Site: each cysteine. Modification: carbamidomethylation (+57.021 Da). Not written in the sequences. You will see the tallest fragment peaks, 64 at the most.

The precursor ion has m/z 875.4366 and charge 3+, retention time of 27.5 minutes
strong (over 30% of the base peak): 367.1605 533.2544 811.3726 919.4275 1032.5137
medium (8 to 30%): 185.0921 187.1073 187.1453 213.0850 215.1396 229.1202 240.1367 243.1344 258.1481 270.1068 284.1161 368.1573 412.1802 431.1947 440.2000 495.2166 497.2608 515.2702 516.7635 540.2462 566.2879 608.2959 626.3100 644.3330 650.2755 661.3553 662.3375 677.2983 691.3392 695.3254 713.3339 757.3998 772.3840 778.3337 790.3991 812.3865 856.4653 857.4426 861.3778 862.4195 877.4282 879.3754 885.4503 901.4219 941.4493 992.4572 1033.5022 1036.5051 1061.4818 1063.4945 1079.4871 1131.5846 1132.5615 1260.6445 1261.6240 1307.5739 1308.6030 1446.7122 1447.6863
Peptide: VSPGPDPGEQTLSVEVLEEKKEGAE (0.90)
Modifications: none
Mass error: +0.6 ppm
Explained intensity: 44%
Backbone bonds with an ion: 10 of 24
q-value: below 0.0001
Protein: Cyclic nucleotide-gated channel beta-1 (Cngb1, E1AZ71)
Protein positions: 1301-1325
Species: Mus musculus
Observed mass: 2623.288 Da
Annotation:
b2: 187.11
internal GPD: 270.11
internal PGPD: 367.16
internal PGEQ: 412.18
y9 2+: 516.76
y5: 533.25
y10 2+: 566.29
internal PGEQTL: 626.31
y6-NH3: 644.33
y6: 661.36
y7-H2O: 772.38
y7: 790.40
y8-H2O: 901.42
y8: 919.43
y9: 1032.51
y19 2+: 1036.51
y10: 1131.58
y11: 1260.64
y13: 1446.71

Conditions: The biological source of the sample is Mus musculus. The peptides result from digestion with trypsin. Instrument: LTQ Orbitrap Velos (fragmentation by HCD).